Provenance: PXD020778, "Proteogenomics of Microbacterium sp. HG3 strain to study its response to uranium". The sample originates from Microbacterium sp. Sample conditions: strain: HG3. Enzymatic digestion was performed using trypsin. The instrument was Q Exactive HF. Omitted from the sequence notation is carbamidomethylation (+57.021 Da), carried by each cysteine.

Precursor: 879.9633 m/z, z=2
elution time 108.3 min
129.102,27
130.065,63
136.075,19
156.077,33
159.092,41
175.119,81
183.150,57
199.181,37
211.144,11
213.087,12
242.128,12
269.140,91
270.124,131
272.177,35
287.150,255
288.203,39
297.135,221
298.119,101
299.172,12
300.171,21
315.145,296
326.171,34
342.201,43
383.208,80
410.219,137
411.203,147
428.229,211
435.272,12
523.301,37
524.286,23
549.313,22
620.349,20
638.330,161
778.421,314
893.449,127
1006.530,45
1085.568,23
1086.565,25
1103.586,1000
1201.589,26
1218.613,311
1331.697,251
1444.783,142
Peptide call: QWIIDPIDGTANFLR
Chance of being right: 99%
Theoretical neutral mass: 1757.9101 Da
Matched intensity: 89%
Backbone bonds with an ion: 12 of 14
Precursor neutral mass: 1757.912 Da
Annotation: 159.09 W immonium, 175.12 y1, 183.15 PI-CO internal, 211.14 PI internal, 213.09 DP internal, 272.18 WI-CO internal, 287.15 a2, 288.20 y2, 297.14 b2-H2O, 298.12 b2-NH3, 300.17 WI internal, 315.15 b2, 326.17 IDP internal, 342.20 IID internal, 410.22 b3-H2O, 411.20 b3-NH3, 428.23 b3, 435.27 y3, 523.30 b4-H2O, 524.29 b4-NH3, 549.31 y4, 620.35 y5, 638.33 b5-H2O, 778.42 y7, 893.45 y8, 1006.53 y9, 1085.57 y10-H2O, 1086.57 y10-NH3, 1103.59 y10, 1201.59 y11-NH3, 1218.61 y11, 1331.70 y12, 1444.78 y13